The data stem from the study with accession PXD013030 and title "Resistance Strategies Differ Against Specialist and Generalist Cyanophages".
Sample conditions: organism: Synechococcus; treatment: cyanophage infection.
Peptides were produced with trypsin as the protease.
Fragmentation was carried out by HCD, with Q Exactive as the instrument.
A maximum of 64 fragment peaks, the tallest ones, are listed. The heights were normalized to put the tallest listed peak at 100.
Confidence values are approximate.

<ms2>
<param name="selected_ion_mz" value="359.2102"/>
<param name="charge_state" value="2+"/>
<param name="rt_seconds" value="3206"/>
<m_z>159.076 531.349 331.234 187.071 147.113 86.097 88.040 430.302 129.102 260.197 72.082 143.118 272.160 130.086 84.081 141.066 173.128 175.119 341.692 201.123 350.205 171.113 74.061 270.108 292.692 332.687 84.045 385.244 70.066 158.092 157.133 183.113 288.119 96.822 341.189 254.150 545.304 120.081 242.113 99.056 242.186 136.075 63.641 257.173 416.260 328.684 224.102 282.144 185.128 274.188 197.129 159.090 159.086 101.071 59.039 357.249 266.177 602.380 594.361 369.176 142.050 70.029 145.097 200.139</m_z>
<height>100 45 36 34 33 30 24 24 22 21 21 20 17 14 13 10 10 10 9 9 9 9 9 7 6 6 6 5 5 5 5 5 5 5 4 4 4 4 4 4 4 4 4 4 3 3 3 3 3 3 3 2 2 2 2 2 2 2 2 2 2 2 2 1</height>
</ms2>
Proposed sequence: DATVALK
P(correct): 0.99
Modifications: none
Elemental formula: C31H56N8O11
Precursor error: -1.4 ppm
Share of listed intensity explained: 82%
Order not fixed by the main ion series: D1-A2
Fragment matches:
- 72.082: Imm-V
- 74.061: Imm-T
- 84.081: Imm-K-NH3
- 86.097: Imm-L/I
- 88.040: a1
- 129.102: y1-H2O
- 130.086: y1-NH3
- 143.118: int. VA-CO
- 147.113: y1
- 157.133: int. AL-CO
- 159.076: a2
- 171.113: int. VA
- 173.128: int. TV-CO
- 183.113: int. TV-H2O
- 185.128: int. AL
- 187.071: b2
- 201.123: int. TV
- 242.186: y2-H2O
- 254.150: int. ATV-H2O
- 257.173: y5-H2O²⁺
- 260.197: y2
- 266.177: y5²⁺
- 270.108: b3-H2O
- 272.160: int. ATV
- 288.119: b3
- 292.692: y6-H2O²⁺
- 331.234: y3
- 350.205: precursor-H2O²⁺
- 369.176: b4-H2O
- 385.244: int. TVAL
- 430.302: y4
- 531.349: y5